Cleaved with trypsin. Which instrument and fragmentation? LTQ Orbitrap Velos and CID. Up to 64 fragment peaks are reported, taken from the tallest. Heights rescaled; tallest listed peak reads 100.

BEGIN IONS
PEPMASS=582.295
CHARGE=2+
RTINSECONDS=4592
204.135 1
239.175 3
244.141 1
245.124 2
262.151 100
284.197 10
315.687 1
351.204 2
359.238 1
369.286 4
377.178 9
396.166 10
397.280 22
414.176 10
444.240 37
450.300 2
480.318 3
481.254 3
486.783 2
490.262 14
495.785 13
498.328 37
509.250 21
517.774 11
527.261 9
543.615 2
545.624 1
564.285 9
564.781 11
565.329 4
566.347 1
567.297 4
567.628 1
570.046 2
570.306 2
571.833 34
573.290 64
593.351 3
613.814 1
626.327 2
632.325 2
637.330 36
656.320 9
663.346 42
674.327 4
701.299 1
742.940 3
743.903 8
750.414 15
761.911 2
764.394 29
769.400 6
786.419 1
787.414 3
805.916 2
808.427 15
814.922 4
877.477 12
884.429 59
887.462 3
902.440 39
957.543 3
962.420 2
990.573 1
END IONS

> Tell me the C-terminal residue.
The residue is arginine (R).

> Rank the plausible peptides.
{"EFHLFLDSR": 0.99}

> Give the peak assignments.
mz,ion
262.151,y2
573.290,p-H2O++
884.429,b7-H2O
902.440,b7
444.240,y7++
637.330,y5
509.250,b4-H2O
750.414,y6
490.262,y4
517.774,y8++
414.176,b3
396.166,b3-H2O
377.178,y3
527.261,b4
656.320,b5-H2O
769.400,b6-H2O
674.327,b5
787.414,b6
245.124,y2-NH3
244.141,y2-H2O

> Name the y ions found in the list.
y2, y3, y4, y5, y6, y7 and y8.

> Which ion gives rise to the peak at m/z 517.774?
Peak at m/z 517.774, assigned y8++: the last 8 residues (FHLFLDSR), charge 2+.